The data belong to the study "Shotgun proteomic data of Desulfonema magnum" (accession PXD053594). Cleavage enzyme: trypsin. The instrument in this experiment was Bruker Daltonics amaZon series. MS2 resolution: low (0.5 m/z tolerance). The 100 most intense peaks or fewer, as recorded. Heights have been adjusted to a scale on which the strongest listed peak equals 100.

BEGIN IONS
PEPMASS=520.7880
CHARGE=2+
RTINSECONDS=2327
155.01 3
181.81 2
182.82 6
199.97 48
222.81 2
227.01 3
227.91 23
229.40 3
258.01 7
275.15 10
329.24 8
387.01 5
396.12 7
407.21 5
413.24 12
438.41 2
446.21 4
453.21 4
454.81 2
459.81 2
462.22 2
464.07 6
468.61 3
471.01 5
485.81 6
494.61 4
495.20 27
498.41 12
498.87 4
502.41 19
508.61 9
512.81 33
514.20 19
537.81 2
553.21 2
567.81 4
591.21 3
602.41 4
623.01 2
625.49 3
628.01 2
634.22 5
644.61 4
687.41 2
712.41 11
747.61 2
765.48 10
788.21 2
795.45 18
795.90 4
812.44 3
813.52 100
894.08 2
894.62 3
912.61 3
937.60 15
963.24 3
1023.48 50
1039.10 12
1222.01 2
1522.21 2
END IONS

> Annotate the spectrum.
413.24 → y3 +HEK
625.49 → y5 +VL
712.41 → y6 +S
813.52 → y7 +T
407.21 → y7²⁺
329.24 → b3 +NIT
765.48 → b7
894.62 → b8 +E
396.12 → y3-NH3
795.45 → y7-H2O
454.81 → y8-H2O²⁺
498.41 → b5-NH3

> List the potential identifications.
  NITSVLHEK (almost certain)

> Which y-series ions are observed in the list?
y3, y5, y6 and y7.